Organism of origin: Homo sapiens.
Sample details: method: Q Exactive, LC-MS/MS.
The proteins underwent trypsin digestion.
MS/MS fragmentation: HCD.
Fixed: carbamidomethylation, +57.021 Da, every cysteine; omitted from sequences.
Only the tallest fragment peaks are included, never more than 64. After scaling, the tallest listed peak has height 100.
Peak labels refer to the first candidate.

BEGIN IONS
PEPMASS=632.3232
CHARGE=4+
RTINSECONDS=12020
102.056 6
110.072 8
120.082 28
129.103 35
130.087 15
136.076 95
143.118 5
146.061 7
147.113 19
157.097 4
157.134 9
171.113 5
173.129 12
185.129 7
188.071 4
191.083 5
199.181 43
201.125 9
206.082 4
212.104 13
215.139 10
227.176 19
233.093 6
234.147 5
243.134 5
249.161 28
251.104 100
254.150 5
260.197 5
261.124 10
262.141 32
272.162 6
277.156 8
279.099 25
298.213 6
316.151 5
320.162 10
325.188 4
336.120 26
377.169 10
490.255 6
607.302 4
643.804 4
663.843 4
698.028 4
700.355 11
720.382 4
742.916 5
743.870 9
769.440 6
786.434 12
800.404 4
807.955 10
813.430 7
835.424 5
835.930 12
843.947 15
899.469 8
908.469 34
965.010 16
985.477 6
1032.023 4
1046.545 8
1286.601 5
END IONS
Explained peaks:
- y1 +K, 147.113
- y2 +D, 262.141
- y3 +D, 377.169
- y4 +I, 490.255
- y13++, 742.916
- y14++ +S, 786.434
- y15++ +D, 843.947
- y16++ +E, 908.469
- y17++ +L, 965.010
- y18++ +Y, 1046.545
- y18+++, 698.028
- b2 +DY, 279.099
- b3 +G, 336.120
- y1-H2O, 129.103
- y1-NH3, 130.087
- y16-H2O++, 899.469
- a2, 251.104
- internal-GL-CO, 143.118
- internal-GV, 157.097
- internal-GL, 171.113
- internal-II-CO, 199.181
- internal-TL, 215.139
- internal-II, 227.176
- internal-LE, 243.134
- internal-YL-CO, 249.161
- internal-YL, 277.156
- internal-YGV, 320.162
- Imm-E, 102.056
- Imm-H, 110.072
- Imm-F, 120.082
- Imm-Y, 136.076
Rank 1: DYGVYLEDSGHTLRGLFIIDDK (confidence 0.99)
Modifications: none; Formula: C114H172N28O37; Mass error: +7.9 ppm; From protein: Peroxiredoxin-4 (PRDX4, Q13162); Taxon: Homo sapiens; Neutral mass: 2525.264 Da; Order taken from the database: D1-Y2, G10-I18